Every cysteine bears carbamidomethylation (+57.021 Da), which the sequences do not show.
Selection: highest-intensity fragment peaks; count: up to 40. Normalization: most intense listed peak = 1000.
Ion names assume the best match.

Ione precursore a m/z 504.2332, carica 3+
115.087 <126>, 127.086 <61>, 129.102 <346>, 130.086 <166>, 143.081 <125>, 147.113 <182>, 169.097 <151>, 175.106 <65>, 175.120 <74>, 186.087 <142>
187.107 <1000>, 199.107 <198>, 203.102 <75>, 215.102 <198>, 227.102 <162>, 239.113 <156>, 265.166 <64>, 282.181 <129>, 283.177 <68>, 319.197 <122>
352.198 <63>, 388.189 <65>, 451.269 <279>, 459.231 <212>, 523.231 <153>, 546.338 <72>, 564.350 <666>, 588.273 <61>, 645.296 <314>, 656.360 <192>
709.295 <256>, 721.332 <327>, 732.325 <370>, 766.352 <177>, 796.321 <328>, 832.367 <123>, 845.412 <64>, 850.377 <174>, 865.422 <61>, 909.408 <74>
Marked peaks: y1 175.12, a2 187.11, b2 215.10, y4-CH4SO 459.23, y4 523.23, y5-CH4SO 588.27, y6-CH4SO 645.30, y6 709.30, y7-CH4SO 732.33, y7 796.32, y8-CH4SO 845.41, y8 909.41
Interpretation: DVTTGQLSGESNM[+15.9949]R
Estimated probability: 90%
Molecular formula: C58H99N19O26S
Calculated monoisotopic mass: 1509.6729 Da
Precursor mass error: +3.2 ppm
Intensity explained: 41%
Backbone bonds with an ion: 6 of 13
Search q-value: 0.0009
Measured neutral mass: 1509.678 Da
Residues whose order the peaks leave open: D1-V2, T3-Q6, G9-E10, S11-M13

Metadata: Enzyme: trypsin. The mass spectrometer used for acquisition was Q Exactive Plus.